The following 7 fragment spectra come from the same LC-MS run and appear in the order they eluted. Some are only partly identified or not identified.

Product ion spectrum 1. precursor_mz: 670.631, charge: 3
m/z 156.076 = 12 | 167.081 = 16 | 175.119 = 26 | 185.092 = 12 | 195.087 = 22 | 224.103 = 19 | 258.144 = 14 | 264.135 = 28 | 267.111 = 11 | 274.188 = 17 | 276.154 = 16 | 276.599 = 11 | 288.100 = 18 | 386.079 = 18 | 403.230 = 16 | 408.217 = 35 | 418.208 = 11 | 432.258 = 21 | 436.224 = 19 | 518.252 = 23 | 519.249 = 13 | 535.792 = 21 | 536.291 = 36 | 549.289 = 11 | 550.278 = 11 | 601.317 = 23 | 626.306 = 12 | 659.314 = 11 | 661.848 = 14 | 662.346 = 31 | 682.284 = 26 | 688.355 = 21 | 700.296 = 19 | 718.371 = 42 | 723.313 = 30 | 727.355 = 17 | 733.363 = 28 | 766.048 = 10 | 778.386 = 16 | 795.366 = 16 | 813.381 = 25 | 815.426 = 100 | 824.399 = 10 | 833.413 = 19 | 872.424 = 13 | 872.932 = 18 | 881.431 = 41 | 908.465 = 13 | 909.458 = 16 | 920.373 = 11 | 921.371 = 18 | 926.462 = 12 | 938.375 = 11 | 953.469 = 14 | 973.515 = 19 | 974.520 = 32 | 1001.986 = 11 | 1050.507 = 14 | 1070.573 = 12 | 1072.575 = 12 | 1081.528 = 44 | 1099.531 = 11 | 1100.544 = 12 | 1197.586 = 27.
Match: GHSETSTLSS[Phospho]QPSIDEVR, weak; GHSETSTLS[Phospho]SQPSIDEVR, weak
The doubt is over which residue is modified.
Annotated peaks (best match): y7+ = 815.43; y6+ = 718.37; y7++ = 408.22; b7-H2O+ = 682.28; y1+ = 175.12; b8+ = 813.38; y4+ = 518.25; b2+ = 195.09; b7+ = 700.30; y2+ = 274.19; y3+ = 403.23; b8-H2O+ = 795.37; y8-NH3+ = 926.46; y10-H3PO4++ = 550.28; y10-H3PO4+ = 1099.53

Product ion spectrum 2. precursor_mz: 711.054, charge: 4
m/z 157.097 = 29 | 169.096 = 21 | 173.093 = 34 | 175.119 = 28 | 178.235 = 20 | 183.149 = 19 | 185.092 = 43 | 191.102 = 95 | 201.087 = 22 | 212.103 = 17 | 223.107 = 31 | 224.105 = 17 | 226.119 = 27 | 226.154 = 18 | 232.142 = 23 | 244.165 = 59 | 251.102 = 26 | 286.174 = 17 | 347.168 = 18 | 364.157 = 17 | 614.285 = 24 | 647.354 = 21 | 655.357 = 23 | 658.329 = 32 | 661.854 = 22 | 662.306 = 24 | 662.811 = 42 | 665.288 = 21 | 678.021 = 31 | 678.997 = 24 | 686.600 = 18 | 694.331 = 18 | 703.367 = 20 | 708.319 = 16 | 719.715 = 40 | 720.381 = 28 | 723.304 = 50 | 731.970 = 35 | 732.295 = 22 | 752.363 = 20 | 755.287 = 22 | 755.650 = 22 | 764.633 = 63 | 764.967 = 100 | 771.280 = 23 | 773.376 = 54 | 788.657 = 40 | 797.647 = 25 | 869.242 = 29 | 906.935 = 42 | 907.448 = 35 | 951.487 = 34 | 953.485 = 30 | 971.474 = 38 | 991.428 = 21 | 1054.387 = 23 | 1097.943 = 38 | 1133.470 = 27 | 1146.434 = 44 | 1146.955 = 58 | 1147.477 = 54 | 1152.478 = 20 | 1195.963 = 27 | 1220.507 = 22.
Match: SPSGGEHAPS[Phospho]EDSGKDRDSDEAVFLTA, weak; SPSGGEHAPSEDS[Phospho]GKDRDSDEAVFLTA, very weak; SPSGGEHAPSEDSGKDRDS[Phospho]DEAVFLTA, very weak
The doubt is over which residue is modified.
Protein: Phosphatidylinositol-3-phosphate phosphatase MTMR7 (Mtmr7, Q9Z2C9)
Annotated peaks (best match): b22+++ 13C = 764.97; y2+ = 191.10; b22+++ = 764.63; b8+ = 723.30; b22++ = 1146.43; b2+ = 185.09; y2-H2O+ = 173.09; a2+ = 157.10; b23++ = 1195.96; b23+++ = 797.65; b24-H3PO4++ = 1220.51; y3-H2O+ = 286.17

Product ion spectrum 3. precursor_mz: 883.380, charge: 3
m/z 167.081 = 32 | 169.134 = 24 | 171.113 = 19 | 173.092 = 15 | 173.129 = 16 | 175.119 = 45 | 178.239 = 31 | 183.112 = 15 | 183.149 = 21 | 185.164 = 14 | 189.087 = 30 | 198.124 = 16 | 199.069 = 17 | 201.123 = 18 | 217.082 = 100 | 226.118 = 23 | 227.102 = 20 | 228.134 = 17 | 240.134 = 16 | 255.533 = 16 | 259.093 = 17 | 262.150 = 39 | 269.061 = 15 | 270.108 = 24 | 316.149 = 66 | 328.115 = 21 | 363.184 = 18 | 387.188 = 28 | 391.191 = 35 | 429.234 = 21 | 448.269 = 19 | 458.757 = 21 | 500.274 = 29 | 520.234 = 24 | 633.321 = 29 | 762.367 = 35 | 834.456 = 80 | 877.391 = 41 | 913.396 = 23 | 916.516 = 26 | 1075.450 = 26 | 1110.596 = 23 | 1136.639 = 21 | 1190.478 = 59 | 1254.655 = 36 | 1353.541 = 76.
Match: SEVIAVEESGPVYDS[Phospho]EDELEESR, very strong
Protein: Capping protein inhibiting regulator of actin like (Cracdl, E9Q3M9)
Annotated peaks: b2+ = 217.08; y11-H3PO4+ = 1353.54; b3+ = 316.15; y10-H3PO4+ = 1190.48; y1+ = 175.12; y7+ = 877.39; y2+ = 262.15; y3+ = 391.19; y6+ = 762.37; a2+ = 189.09; b5+ = 500.27; y5+ = 633.32; y9-H3PO4+ = 1075.45; y4+ = 520.23; b4+ = 429.23; internal AV = 171.11; b2-H2O+ = 199.07; internal EE = 259.09

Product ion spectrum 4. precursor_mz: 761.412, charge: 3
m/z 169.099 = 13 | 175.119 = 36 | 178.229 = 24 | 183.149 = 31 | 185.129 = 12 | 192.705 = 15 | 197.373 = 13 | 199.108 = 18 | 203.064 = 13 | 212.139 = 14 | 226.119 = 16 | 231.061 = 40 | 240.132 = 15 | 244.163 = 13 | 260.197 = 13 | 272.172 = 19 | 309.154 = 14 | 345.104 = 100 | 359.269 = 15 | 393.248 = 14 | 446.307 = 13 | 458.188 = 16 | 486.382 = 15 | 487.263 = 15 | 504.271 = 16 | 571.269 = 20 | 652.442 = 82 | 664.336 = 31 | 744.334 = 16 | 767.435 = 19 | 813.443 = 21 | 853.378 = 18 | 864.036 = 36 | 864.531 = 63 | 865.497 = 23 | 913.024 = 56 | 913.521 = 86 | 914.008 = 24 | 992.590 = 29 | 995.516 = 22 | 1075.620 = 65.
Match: DDNLPLTEAVRPKT[Phospho]PPVVIK, moderate; DDNLPLT[Phospho]EAVRPKTPPVVIK, very weak
The doubt is over which residue is modified.
Protein: Synapse-associated protein 1 (Syap1, Q9D5V6)
Annotated peaks (best match): b3+ = 345.10; y16++ 13C = 913.52; y6+ = 652.44; y16-H3PO4++ 13C = 864.53; y16++ = 913.02; b2+ = 231.06; y16-H3PO4++ = 864.04; b4+ = 458.19; y3+ = 359.27; internal PPVV = 393.25; y2+ = 260.20; a2+ = 203.06

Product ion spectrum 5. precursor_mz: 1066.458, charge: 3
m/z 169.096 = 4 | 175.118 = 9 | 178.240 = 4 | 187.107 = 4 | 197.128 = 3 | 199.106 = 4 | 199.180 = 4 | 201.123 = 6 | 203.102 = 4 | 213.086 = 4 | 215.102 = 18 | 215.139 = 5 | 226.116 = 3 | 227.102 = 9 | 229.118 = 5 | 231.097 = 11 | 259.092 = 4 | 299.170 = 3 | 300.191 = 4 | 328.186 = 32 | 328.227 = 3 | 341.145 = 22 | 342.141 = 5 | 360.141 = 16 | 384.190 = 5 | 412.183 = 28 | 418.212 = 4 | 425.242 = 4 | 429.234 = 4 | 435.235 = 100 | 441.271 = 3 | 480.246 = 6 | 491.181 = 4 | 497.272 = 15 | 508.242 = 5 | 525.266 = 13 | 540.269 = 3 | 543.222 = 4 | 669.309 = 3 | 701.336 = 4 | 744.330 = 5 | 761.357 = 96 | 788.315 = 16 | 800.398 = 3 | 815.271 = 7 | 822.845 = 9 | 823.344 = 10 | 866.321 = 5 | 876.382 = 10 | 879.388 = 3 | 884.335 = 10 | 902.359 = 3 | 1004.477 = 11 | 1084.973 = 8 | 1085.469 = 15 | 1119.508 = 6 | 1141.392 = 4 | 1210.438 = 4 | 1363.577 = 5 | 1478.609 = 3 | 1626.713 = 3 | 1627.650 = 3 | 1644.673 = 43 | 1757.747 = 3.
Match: VDIITEEMPENALPS[Phospho]DEDDKDPNDPYR, very strong
Protein: AP-3 complex subunit delta-1 (Ap3d1, O54774)
Annotated peaks: y3+ = 435.24; y6+ = 761.36; y14-H3PO4+ = 1644.67; b3+ = 328.19; internal PENA = 412.18; internal PEN = 341.15; b2+ = 215.10; internal TEE = 360.14; y19-H3PO4++ 13C = 1085.47; internal PENAL = 525.27; y8+ = 1004.48; internal TE = 231.10; y14-H3PO4++ 13C = 823.34; y7+ = 876.38; y1+ = 175.12; internal PE = 227.10; y14-H3PO4++ = 822.85; y19-H3PO4++ = 1084.97; y9+ = 1119.51; internal DI-CO = 201.12; internal IT = 215.14; y11+ = 1363.58; y6-NH3+ = 744.33; internal DI = 229.12; y3-NH3+ = 418.21; internal PE-CO = 199.11; internal DP = 213.09; internal EE = 259.09; a3+ = 300.19; a2+ = 187.11; internal TEEM = 491.18; internal TE-CO = 203.10; y12+ = 1478.61; y15-H3PO4++ = 879.39; internal NAL = 299.17; internal IT-H2O = 197.13; b7+ = 800.40; b4+ = 441.27; y15-H3PO4+ = 1757.75

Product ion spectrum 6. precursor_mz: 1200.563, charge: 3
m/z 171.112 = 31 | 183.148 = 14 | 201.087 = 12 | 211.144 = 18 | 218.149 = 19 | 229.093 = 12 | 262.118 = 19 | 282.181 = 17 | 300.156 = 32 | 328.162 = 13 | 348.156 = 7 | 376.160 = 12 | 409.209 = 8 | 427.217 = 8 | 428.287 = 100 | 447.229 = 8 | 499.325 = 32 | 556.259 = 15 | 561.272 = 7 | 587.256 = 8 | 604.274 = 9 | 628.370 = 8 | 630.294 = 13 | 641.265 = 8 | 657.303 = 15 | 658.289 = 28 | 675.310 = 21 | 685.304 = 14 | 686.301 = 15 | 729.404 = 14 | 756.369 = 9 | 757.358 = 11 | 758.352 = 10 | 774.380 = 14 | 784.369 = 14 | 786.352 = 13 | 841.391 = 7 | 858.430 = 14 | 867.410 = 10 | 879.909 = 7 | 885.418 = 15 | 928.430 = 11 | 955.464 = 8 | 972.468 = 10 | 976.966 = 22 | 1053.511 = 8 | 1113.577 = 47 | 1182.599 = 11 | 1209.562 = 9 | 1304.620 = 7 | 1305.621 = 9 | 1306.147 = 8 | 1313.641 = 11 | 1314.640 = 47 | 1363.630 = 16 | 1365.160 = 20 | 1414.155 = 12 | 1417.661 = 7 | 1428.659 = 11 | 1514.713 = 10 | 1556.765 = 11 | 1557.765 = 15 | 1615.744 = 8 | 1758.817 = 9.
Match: VAEFNNVTPLSEEEVTSVKDMS[Phospho]PSAETEAPLAK, very strong
Protein: Microtubule-associated protein 4 (Map4, P27546)
Annotated peaks: y4+ = 428.29; y11+ = 1113.58; y5+ = 499.33; b3+ = 300.16; b2+ = 171.11; b6-NH3+ = 658.29; b6+ = 675.31; y2+ = 218.15; internal FN = 262.12; internal PL = 211.14; internal APL = 282.18; b6-H2O+ = 657.30; y15-H3PO4+ 13C = 1557.77; internal PLSEE = 556.26; y7+ = 729.40; b7+ = 774.38; internal PL-CO = 183.15; internal PLSEEE = 685.30; internal NNV = 328.16; internal NN = 229.09; internal FNN = 376.16; internal AE = 201.09; b7-NH3+ = 757.36; y15-H3PO4+ = 1556.77; y14-H3PO4+ = 1428.66; y12-H3PO4+ = 1182.60; y13-H3PO4+ = 1313.64; b9+ = 972.47; b7-H2O+ = 756.37; y24-H2O++ = 1305.62; y6+ = 628.37; b9-NH3+ = 955.46; internal PLSE = 427.22; b4+ = 447.23; internal AEF = 348.16; b5+ = 561.27

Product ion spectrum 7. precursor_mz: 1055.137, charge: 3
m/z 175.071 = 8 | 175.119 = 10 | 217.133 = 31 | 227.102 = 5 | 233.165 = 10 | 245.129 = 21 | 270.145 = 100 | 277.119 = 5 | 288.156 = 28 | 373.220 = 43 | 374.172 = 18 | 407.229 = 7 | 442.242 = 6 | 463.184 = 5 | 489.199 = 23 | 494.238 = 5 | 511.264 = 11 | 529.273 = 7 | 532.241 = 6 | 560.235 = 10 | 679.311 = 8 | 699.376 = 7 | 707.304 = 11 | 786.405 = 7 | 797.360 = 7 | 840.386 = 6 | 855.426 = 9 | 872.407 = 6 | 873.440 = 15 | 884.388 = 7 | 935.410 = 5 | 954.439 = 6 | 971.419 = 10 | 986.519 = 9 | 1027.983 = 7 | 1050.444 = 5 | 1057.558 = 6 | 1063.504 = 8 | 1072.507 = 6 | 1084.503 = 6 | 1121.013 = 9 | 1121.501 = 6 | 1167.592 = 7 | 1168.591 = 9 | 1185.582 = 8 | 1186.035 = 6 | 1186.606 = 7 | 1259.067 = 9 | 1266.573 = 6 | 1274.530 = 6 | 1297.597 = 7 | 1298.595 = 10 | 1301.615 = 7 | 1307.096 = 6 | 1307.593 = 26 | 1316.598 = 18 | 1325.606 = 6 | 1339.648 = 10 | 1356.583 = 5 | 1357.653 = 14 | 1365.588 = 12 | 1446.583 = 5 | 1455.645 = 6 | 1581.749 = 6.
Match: SSLFPFEDAFLDDSHGDQALSSGLSS[Phospho]PTR, strong
Protein: Cytoplasmic polyadenylation element-binding protein 3 (Cpeb3, Q7TN99)
Annotated peaks: b3-H2O+ = 270.15; y3+ = 373.22; internal FP-CO = 217.13; b3+ = 288.16; internal PFED = 489.20; internal FP = 245.13; internal PFE = 374.17; y9-H3PO4+ = 873.44; internal PFEDAF = 707.30; y1+ = 175.12; y9+ = 971.42; internal PFEDA = 560.24; y10-H3PO4+ = 986.52; b2+ = 175.07; y5-H3PO4+ = 529.27; y8-H3PO4+ = 786.41; y7+ = 797.36; y8+ = 884.39; y7-H3PO4+ = 699.38; y14+ = 1455.65; y16-H3PO4+ = 1581.75; y12-NH3+ = 1266.57; y11-H3PO4+ = 1057.56; y4-H3PO4+ = 442.24; y10+ = 1084.50; internal FEDA = 463.18; internal FE = 277.12; y25-NH3++ = 1356.58

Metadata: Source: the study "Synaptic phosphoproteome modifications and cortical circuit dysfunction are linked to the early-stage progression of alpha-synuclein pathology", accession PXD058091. The sample originates from Mus musculus. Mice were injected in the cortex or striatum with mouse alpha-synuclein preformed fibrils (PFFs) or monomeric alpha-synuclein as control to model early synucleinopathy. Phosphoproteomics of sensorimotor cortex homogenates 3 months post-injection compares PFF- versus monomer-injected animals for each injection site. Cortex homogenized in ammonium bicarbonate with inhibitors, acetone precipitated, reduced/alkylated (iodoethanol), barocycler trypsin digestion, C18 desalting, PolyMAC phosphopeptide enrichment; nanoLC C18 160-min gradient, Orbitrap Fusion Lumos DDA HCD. Experimental condition: strain: C57; material: sensorimotor cortex homogenate; treatment: alpha-synuclein preformed fibrils; time: 3 months post-injection; extract: phosphopeptide enrichment (PolyMAC). Peptides were produced with trypsin as the protease. Instrument = Orbitrap Fusion Lumos; fragmentation = HCD.